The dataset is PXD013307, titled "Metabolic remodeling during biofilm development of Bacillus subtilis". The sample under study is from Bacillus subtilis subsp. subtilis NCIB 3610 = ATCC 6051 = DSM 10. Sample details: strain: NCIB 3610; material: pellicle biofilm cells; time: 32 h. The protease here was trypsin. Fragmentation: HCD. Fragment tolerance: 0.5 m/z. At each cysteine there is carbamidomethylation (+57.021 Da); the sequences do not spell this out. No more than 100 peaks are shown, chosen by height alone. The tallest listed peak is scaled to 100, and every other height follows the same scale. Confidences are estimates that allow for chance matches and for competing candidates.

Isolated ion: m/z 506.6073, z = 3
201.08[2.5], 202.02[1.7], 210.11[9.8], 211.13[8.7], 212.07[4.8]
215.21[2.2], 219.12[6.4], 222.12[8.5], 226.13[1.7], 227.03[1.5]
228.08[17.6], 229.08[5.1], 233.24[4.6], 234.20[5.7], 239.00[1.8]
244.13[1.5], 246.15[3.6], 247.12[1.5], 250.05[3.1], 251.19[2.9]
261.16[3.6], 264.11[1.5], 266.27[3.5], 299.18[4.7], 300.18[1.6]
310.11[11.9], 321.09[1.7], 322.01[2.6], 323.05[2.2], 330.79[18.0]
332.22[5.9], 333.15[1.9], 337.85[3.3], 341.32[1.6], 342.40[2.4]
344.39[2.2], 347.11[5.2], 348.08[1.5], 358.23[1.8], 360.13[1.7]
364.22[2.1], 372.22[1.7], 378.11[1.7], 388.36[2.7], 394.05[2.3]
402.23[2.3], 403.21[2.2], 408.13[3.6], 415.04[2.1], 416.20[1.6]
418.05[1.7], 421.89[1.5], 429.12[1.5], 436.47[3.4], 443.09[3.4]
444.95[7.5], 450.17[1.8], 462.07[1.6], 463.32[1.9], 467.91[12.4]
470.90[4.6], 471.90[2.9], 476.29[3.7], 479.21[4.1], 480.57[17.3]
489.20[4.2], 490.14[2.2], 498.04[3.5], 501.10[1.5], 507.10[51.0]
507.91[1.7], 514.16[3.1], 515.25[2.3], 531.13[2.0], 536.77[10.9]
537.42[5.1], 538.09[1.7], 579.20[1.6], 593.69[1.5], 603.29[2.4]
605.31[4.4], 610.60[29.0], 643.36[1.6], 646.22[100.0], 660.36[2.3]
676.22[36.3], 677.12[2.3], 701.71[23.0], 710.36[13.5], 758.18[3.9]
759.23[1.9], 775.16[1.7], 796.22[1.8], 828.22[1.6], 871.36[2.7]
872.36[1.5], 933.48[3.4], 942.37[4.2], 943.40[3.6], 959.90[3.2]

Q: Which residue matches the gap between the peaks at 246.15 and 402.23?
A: Gap: 156.08 | Match: arginine (R) | Residue mass: 156.10

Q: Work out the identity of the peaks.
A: 246.15: y(2)+ +AR, 402.23: y(3)+ +R, 660.36: y(5)+ +EE, 330.79: y(5)++, 388.36: y(6)++ +D, 480.57: y(8)++ +AL, 536.77: y(9)++ +L, 610.60: y(10)++ +F, 646.22: y(11)++ +A, 710.36: y(12)++ +Q, 228.08: b(2)+ +VQ, 299.18: b(3)+ +A, 210.11: b(2)-H2O+, 467.91: y(12)-H2O+++ or y(12)-NH3+++

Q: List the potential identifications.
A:
  VQAFLALDEERAR, probability 99%

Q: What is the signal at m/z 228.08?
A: For m/z 228.08, the assignment is b(2)+: the first 2 residues (VQ), charge 1+.

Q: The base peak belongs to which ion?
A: The signal at m/z 646.22 is annotated y(11)++: the last 11 residues (AFLALDEERAR), charge 2+.